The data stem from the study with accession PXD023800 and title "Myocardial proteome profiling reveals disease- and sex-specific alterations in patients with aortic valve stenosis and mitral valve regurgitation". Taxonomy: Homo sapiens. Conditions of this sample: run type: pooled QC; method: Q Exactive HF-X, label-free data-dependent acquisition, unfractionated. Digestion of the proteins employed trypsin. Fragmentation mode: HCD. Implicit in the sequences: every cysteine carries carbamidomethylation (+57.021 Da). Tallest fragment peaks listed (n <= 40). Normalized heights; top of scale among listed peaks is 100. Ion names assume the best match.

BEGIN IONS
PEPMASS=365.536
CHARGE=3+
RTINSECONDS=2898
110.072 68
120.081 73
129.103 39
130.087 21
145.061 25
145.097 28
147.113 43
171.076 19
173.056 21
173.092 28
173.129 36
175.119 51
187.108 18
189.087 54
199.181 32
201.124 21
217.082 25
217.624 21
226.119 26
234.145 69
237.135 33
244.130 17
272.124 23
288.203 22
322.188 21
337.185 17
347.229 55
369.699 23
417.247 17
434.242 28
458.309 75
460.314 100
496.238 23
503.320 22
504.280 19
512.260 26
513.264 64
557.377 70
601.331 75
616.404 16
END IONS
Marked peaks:
175.119 y1
504.280 y4
601.331 y5
369.699 y6(2+)
145.061 b2
244.130 y4-NH3(2+)
110.072 immonium H
Top hit: SGLVHPELSR, 99%
Mods: none | Chemical formula: C47H79N15O15 | Theoretical neutral mass: 1093.5880 Da | Explained intensity: 19% | Bonds covered: 5 of 9 | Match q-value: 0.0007 | Source protein: Very long-chain specific acyl-CoA dehydrogenase, mitochondrial (ACADVL, P49748) | Residues: 522-531 | Species: Homo sapiens | Observed mass: 1093.586 Da